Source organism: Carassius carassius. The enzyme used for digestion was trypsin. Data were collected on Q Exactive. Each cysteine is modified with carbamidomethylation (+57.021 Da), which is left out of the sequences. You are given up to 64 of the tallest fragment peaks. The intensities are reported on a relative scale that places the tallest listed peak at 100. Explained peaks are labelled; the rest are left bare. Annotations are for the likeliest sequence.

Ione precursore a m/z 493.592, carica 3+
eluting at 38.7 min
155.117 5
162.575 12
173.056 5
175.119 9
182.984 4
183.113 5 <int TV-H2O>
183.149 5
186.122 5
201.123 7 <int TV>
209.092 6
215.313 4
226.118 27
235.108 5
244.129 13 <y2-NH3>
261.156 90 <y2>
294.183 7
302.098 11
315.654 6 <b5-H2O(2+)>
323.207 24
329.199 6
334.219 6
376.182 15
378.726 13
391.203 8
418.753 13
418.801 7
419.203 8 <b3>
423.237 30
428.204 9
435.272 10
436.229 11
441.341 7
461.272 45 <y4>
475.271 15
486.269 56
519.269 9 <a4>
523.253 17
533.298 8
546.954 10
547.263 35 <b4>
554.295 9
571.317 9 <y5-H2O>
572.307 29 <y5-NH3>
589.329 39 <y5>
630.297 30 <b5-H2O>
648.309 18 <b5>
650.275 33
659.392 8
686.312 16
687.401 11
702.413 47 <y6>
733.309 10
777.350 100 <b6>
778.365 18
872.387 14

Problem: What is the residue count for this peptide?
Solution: It has 12 residues.

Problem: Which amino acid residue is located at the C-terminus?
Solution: It is lysine (K).

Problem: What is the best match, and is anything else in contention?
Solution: DRFQTEIQTVNK
Estimated probability: 99%
Next best: none

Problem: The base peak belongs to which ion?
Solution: m/z 777.350 corresponds to b6, i.e. the first 6 residues (DRFQTE), charge 1+.